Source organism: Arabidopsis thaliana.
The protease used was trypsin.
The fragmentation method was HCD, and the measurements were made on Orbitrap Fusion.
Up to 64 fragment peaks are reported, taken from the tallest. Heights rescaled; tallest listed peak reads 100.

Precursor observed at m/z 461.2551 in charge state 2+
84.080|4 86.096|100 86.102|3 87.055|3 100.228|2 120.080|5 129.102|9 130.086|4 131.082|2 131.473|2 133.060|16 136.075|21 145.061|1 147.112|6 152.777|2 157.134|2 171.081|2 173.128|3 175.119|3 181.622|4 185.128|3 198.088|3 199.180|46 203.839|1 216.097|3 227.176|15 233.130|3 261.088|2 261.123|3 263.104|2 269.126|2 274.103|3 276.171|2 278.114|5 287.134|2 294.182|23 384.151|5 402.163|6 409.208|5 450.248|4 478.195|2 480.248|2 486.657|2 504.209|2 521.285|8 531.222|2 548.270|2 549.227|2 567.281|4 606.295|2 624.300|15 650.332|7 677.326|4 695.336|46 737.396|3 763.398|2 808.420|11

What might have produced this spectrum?
ILAGSADFK
Reliability: 0.99
Close rivals: none

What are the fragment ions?
immonium K-NH3 at 84.08 | immonium L/I at 86.10 | immonium F at 120.08 | y1-H2O+ at 129.10 | y1-NH3+ at 130.09 | int(GS) at 145.06 | y1+ at 147.11 | int(LA-CO) at 157.13 | int(LA) at 185.13 | int(AGS-H2O) at 198.09 | a2+ at 199.18 | int(AGS) at 216.10 | b2+ at 227.18 | int(DF) at 263.10 | int(SAD) at 274.10 | y2-H2O+ at 276.17 | int(AGSA) at 287.13 | y2+ at 294.18 | y3+ at 409.21 | y4+ at 480.25 | y5+ at 567.28 | y6+ at 624.30 | y7-H2O+ at 677.33 | y7+ at 695.34 | y8+ at 808.42

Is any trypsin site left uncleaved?
It has none.

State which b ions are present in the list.
b2.

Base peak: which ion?
Peak at m/z 86.096, assigned immonium L/I: the immonium ion of leucine or isoleucine.